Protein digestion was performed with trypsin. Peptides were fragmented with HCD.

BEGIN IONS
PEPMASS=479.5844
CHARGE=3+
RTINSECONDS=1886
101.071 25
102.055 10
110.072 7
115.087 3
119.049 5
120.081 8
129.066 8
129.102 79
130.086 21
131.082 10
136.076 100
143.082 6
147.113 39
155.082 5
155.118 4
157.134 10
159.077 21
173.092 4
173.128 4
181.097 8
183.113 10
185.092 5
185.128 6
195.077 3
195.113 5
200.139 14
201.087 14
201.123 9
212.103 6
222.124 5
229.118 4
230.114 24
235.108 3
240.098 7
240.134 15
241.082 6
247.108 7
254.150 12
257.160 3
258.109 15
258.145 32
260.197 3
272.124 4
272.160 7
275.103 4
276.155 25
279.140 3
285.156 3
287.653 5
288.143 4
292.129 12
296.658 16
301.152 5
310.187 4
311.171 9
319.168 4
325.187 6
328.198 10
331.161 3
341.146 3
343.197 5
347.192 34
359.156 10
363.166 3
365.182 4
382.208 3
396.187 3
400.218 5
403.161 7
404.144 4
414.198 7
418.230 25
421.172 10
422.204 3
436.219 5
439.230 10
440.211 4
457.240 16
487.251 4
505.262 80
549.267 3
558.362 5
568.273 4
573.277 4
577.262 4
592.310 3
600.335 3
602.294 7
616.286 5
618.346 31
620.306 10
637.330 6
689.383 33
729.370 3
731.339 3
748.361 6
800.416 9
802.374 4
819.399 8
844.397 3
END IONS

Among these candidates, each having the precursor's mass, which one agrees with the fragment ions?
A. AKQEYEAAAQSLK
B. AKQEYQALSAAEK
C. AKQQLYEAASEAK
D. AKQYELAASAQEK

(B)
Matched b and y fragment ions: 6 for A, 13 for B, 5 for C and 5 for D.

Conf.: 99%
Annotation: {"y1 +K": 147.113, "y2 +E": 276.155, "y3 +A": 347.192, "y4 +A": 418.230, "y5 +S": 505.262, "y6 +L": 618.346, "y7 +A": 689.383, "b2 +AK": 200.139, "b3 +Q": 328.198, "b4 +E": 457.240, "b5 +Y": 620.306, "b6 +Q": 748.361, "b7 +A": 819.399, "y1-H2O": 129.102, "y1-NH3": 130.086, "y2-H2O": 258.145, "y4-H2O": 400.218, "y5-H2O": 487.251, "y6-H2O": 600.335, "y8-NH3": 800.416, "b2-NH3": 183.113, "b3-H2O": 310.187, "b3-NH3": 311.171, "b4-H2O": 439.230, "b4-NH3": 440.211, "b5-H2O": 602.294, "b6-NH3": 731.339, "b7-NH3": 802.374, "a5": 592.310, "internal AA-CO": 115.087, "internal SA-CO": 131.082, "internal AA": 143.082, "internal AL-CO": 157.134, "internal SA": 159.077, "internal AE-CO": 173.092, "internal LS-CO": 173.128, "internal AL": 185.128, "internal AE": 201.087, "internal LS": 201.123, "internal SAA-H2O": 212.103, "internal SAA": 230.114, "internal QE-H2O": 240.098, "internal ALS-H2O": 254.150, "internal KQ": 257.160, "internal QE": 258.109, "internal AAE": 272.124, "internal ALS": 272.160, "internal YQ": 292.129, "internal ALSA": 343.197, "internal SAAE": 359.156, "internal YQA": 363.166, "internal QEY-H2O": 403.161, "internal QEY": 421.172, "internal KQEY": 549.267, "imm. Q": 101.071, "imm. E": 102.055, "imm. Y": 136.076}